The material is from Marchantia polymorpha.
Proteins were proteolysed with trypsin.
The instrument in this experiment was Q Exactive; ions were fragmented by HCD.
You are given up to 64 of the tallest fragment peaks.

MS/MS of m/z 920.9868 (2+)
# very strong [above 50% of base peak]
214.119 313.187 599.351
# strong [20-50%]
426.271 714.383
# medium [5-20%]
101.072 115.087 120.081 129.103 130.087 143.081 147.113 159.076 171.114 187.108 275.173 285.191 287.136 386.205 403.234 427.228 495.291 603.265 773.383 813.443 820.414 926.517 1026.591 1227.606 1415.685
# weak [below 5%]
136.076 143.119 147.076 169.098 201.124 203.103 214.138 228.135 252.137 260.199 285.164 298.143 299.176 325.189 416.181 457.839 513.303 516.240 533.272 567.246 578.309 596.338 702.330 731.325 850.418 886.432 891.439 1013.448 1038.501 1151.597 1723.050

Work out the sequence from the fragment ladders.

Precursor neutral mass is 1839.959 Da (m/z 920.9868, charge state 2+).

y series from the C-terminal end, starting value H2O + H+ (19.018):
y1 147.113: +128.095 = K
y(n) 275.173: +128.060 = a gap that fits Q, or A + G (order open)
y(n) 403.234: +128.061 = Q
y(n) 599.351: +196.117 = a gap that fits P + V (order open)
y(n) 714.383: +115.032 = D
y(n) 813.443: +99.060 = V
y(n) 926.517: +113.074 = L/I
y(n) 1227.606: +301.089 = a gap that fits D + W (order open)
y(n) 1415.685: +188.079 = a gap that fits G + M, or S + T (order open)
Between the last y ion and the whole peptide (MH+): 425.28 = a gap, not read here

The b ladder begins at 1.007 (a proton) and is read from the N-terminus:
b(n) 143.081: +142.074 = a mass that would fit A + A
b(n) 214.119: +71.038 = A
b(n) 313.187: +99.068 = V
b(n) 426.271: +113.084 = L/I
b(n) 513.303: +87.032 = S

Joining the ladders at b 513.303 and y 1227.606: 101.06 = T

Putting the steps together: [gap 142.074]AVLST[gap 301.089]LVD[gap 196.117]Q[gap 128.060]K. This is not a full sequence. Leu and Ile weigh the same, so both are written L.

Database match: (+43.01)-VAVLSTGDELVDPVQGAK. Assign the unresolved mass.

- (+43.01)-V: calculated 142.074, observed 142.074
- GDE: calculated 301.091, observed 301.089
- PV: calculated 196.121, observed 196.117
- GA: calculated 128.059, observed 128.060
Its calculated mass is 1839.958 Da, and the precursor gives 1839.959.

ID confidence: 90%
Peaks accounted for: y1 +K = 147.113, y3 +GA = 275.173, y4 +Q = 403.234, y6 +PV = 599.351, y7 +D = 714.383, y8 +V = 813.443, y9 +L = 926.517, y12 +GDE = 1227.606, y14 +ST = 1415.685, b1 +(+43.01)-V = 143.081, b2 +A = 214.119, b3 +V = 313.187, b4 +L = 426.271, b5 +S = 513.303, y1-H2O = 129.103, y1-NH3 = 130.087, y2-NH3 = 201.124, y4-NH3 = 386.205, b5-H2O = 495.291, b6-H2O = 596.338, a1 = 115.087, a3 = 285.191, internal-AV-CO = 143.119, internal-TG = 159.076, internal-AV = 171.114, internal-VQ = 228.135, internal-PVQ = 325.189, imm(Q) = 101.072